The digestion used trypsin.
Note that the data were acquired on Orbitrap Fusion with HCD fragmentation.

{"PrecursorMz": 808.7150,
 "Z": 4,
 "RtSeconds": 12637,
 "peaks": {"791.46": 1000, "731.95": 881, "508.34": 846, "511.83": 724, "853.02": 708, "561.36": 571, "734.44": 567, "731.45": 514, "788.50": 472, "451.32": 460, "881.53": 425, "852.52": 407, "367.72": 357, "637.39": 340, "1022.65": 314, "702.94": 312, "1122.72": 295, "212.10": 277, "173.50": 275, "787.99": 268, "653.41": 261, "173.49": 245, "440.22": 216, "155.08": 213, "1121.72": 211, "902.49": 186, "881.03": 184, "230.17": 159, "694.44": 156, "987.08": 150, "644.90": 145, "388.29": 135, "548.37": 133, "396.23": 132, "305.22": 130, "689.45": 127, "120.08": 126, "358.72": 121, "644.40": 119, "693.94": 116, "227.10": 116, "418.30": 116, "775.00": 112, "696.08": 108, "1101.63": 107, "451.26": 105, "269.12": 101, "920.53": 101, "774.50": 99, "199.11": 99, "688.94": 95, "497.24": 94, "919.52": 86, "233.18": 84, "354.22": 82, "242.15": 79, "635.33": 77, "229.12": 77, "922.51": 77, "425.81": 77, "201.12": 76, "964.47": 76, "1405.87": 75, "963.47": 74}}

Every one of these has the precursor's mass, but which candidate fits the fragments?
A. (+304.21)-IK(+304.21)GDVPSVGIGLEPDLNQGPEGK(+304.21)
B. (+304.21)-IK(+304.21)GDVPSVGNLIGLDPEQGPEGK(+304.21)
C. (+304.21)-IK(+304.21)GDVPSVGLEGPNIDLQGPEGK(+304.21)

C - (+304.21)-IK(+304.21)GDVPSVGLEGPNIDLQGPEGK(+304.21). Matching b and y ions: 18 for A, 17 for B and 20 for C.

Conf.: 0.99
Fragment assignments: 155.08 int GP | 199.11 int PE-CO | 201.12 int ID-CO | 212.10 int PN | 227.10 int PE | 229.12 int ID | 242.15 int LQ | 269.12 int GPN | 305.22 cleaved tag | 358.72 y4-H2O++ | 367.72 y4++ | 396.23 y5++ | 418.30 b1 | 425.81 b2++ | 440.22 int PNID | 451.26 y6-H2O++ | 451.32 y1 | 508.34 y2 | 511.83 b4++ | 561.36 b5++ | 637.39 y3 | 644.40 b7-H2O++ | 644.90 b7-H2O++ 13C | 653.41 b7++ | 693.94 b8-H2O++ | 694.44 b8-H2O++ 13C | 702.94 b8++ | 731.45 b9++ | 731.95 b9++ 13C | 734.44 y4 | 787.99 b10++ | 788.50 b10++ 13C | 791.46 y5 | 852.52 b11++ | 853.02 b11++ 13C | 881.03 b12++ | 902.49 y6-NH3 | 919.52 y6 | 1022.65 b4 | 1121.72 b5